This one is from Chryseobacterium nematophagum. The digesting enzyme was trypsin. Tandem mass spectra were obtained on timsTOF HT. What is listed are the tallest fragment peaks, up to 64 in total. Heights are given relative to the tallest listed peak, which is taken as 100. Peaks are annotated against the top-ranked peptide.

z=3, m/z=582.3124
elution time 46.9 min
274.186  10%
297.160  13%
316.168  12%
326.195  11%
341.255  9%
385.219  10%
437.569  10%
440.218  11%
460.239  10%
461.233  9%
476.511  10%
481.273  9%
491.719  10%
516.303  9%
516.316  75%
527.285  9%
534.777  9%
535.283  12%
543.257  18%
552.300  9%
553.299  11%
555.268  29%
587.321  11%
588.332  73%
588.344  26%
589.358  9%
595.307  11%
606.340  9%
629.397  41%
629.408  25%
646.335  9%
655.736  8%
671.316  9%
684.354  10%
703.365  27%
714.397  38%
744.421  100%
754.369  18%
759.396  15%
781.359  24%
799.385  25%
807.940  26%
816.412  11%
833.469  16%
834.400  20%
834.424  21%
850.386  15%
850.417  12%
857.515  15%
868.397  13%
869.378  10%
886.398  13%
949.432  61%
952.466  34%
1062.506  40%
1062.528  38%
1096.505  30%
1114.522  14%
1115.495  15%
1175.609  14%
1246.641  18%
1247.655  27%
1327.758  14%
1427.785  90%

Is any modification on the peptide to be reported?
Negative.

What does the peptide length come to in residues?
Its length is 16 residues.

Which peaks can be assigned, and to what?
y5	588.332
y6 +D	703.365
y7 +M	834.400
y8 +D	949.432
y9 +I	1062.506
y10 +I	1175.609
y11 +A	1246.641
y14(2+) +SIA	759.396
y15(2+) +N	816.412
b3-H2O	297.160
b5-H2O	481.273
b6-NH3	553.299

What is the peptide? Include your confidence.
INSIAAIIDMDPSKEK 0.99

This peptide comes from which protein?
Aminopeptidase N (D1631_07775, A0A3M7TEW1), residues 685 to 700 (not unique: other genes encoding it, 1).

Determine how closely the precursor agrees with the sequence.
m/z (calc) = 582.3098; error = +4.4 ppm.

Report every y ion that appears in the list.
y5, y6, y7, y8, y9, y10, y11, y14 and y15.